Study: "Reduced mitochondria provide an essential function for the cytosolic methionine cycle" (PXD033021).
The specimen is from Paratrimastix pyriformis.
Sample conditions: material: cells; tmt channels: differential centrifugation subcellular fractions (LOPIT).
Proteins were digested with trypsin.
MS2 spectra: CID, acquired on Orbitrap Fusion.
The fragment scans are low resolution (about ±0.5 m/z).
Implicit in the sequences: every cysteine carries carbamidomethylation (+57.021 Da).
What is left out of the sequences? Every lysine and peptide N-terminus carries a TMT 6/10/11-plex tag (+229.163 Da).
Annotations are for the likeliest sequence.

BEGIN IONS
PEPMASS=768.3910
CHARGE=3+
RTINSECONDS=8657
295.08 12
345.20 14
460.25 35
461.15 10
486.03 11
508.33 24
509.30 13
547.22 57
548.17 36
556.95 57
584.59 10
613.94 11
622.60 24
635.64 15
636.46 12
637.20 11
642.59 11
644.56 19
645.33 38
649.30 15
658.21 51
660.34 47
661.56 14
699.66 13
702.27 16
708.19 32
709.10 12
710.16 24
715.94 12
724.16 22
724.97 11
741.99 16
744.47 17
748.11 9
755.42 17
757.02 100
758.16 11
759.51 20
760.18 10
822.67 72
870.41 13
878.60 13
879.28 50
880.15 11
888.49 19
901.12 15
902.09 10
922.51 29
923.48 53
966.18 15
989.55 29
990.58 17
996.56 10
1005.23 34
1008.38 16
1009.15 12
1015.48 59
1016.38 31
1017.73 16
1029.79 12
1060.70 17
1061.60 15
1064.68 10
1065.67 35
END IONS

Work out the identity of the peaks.
  345.20 y3 +GIR
  460.25 y4 +D
  547.22 y5 +S
  660.34 y6 +L
  888.49 y8 +DL
  989.55 y9 +T
  645.33 y12(2+) +PMA
  1015.48 b6
  708.19 b10(2+)
  822.67 b12(2+) +DL
  879.28 b13(2+) +L
  922.51 b14(2+) +S
  1008.38 b16(2+) +DG
  757.02 b11-H2O(2+)
  658.21 b9(2+) or b3
  755.42 y7-H2O or b4-NH3
  461.15 y4 isotope
  990.58 y9 isotope
  1016.38 b6 isotope

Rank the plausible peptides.
WELNENPMATDLLSDGIR (99%)

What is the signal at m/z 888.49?
Peak m/z 888.49 -> y8: the last 8 residues (DLLSDGIR), charge 1+.

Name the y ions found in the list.
y3, y4, y5, y6, y8, y9 and y12.

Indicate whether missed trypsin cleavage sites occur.
None were missed.

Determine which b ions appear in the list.
b6, b10, b12, b13, b14 and b16.